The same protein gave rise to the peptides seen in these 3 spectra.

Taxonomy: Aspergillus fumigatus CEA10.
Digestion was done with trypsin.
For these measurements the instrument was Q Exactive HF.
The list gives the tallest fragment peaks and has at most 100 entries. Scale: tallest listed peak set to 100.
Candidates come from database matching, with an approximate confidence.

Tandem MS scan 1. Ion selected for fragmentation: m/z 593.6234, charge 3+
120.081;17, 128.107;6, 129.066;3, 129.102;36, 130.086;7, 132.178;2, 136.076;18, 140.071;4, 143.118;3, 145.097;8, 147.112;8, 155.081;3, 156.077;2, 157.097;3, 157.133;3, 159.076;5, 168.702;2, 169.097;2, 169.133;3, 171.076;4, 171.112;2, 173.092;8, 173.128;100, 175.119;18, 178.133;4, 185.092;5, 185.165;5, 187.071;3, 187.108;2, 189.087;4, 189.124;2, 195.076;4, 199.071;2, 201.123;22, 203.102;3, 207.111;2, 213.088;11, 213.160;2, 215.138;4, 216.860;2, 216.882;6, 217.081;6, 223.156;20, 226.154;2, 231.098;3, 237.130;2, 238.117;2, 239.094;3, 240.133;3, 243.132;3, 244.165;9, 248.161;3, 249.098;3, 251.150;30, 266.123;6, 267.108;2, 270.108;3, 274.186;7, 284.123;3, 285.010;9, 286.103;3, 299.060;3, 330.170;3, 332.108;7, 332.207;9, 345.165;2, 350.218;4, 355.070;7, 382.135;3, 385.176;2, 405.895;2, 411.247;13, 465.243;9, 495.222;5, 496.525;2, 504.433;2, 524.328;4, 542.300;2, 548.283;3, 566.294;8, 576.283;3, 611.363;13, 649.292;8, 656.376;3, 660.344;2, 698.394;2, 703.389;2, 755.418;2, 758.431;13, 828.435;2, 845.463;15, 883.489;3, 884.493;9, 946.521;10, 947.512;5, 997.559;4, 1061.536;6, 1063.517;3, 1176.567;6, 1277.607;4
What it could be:
1. SIETATDDTSFSIHVR (confidence 99%)
Interpreted peaks: a2 = 173.128; b2 = 201.123; y1 = 175.119; immonium F = 120.081; y7 = 845.463; y5 = 611.363; y6 = 758.431; y3 = 411.247; y8 = 946.521; y8-NH3²⁺ = 465.243; int TDD = 332.108; y2 = 274.186; y9 = 1061.536; y10 = 1176.567; int IHV = 350.218; y4 = 524.328; y11 = 1277.607; b3 = 330.170; y7-NH3 = 828.435

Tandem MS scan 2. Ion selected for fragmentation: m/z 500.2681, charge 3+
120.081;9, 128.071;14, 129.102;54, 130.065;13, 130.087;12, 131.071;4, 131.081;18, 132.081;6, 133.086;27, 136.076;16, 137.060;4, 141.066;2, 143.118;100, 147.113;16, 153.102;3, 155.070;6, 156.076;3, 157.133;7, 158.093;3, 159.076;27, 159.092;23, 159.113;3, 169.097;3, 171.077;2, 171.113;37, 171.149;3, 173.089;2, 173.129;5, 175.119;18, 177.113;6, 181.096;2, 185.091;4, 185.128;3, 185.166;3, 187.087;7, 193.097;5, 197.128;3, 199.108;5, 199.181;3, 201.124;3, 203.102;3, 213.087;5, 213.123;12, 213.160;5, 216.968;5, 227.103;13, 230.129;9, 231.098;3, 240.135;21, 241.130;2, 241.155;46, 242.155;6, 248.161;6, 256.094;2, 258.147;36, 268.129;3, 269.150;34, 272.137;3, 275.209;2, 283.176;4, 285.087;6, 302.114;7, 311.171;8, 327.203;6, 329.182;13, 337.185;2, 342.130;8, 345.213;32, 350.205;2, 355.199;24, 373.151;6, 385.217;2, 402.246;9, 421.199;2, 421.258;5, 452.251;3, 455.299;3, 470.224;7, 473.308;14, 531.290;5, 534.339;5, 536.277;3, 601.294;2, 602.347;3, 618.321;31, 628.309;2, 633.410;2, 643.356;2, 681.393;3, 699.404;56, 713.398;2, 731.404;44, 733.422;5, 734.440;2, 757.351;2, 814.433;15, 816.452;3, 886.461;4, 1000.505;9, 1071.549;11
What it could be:
1. AVSAVAWDPEKPTK (confidence 99%)
Interpreted peaks: a2 = 143.118; y6 = 699.404; y1-H2O = 129.102; b2 = 171.113; b3 = 258.147; y3 = 345.213; int SA = 159.076; int PEK = 355.199; immonium W = 159.092; b3-H2O = 240.135; int SA-CO = 131.081; y1 = 147.113; y7 = 814.433; y4 = 473.308; b4 = 329.182; int PE = 227.103; y1-NH3 = 130.087; y9 = 1071.549; y8 = 1000.505; int DPE = 342.130; b4-H2O = 311.171; int WD = 302.114; int DPEK = 470.224; int AWD = 373.151; y2 = 248.161; y3-H2O = 327.203; int PT = 199.108; int DP = 213.087; int DP-CO = 185.091; b2-H2O = 153.102; y6-H2O = 681.393; y5 = 602.347; y4-H2O = 455.299; int PEKP = 452.251; y9²⁺ = 536.277; int PEK-H2O = 337.185; int SA-H2O = 141.066; int PT-H2O = 181.096; y6²⁺ = 350.205

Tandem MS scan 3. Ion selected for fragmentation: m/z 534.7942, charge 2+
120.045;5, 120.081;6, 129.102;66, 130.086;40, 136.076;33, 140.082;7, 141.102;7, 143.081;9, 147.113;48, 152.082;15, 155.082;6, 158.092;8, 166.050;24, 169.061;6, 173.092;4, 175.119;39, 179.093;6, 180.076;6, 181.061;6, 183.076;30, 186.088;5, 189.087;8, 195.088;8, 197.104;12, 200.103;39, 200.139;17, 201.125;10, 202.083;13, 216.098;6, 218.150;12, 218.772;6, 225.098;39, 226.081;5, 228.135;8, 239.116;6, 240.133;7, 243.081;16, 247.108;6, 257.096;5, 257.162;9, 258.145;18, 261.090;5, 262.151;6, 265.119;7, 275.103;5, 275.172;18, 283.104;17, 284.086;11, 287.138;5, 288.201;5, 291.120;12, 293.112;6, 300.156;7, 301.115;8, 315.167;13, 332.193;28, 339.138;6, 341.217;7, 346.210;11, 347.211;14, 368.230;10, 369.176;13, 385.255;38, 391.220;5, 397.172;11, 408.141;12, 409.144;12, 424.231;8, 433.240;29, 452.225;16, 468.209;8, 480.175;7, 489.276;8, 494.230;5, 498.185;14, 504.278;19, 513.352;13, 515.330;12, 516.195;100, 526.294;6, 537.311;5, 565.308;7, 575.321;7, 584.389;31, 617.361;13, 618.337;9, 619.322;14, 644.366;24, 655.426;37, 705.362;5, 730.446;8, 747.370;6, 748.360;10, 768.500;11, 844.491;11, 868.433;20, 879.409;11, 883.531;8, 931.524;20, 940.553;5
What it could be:
1. HSNLLATGGAK (confidence 99%)
Interpreted peaks: y1-H2O = 129.102; y1 = 147.113; y1-NH3 = 130.086; b2 = 225.098; y5 = 433.240; y4 = 332.193; y10 = 931.524; y6 = 504.278; y3 = 275.172; y3-NH3 = 258.145; y2-H2O = 200.139; b4 = 452.225; b6-NH3 = 619.322; y4-NH3 = 315.167; y7 = 617.361; a2 = 197.104; y2 = 218.150; y9 = 844.491; y2-NH3 = 201.125; b6-H2O = 618.337; y3-H2O = 257.162; a4 = 424.231; y8 = 730.446; int NLL = 341.217; b5 = 565.308; int TGG = 216.098; b3 = 339.138; int GGA = 186.088; a5 = 537.311

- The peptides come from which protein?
  Protein transport protein sec31 (sec31, Q4X0M4).

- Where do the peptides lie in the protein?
  HSNLLATGGAK (132-142), AVSAVAWDPEKPTK (212-225), SIETATDDTSFSIHVR (706-721).

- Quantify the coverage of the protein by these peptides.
  In residues: 41 of 1263, or 3%.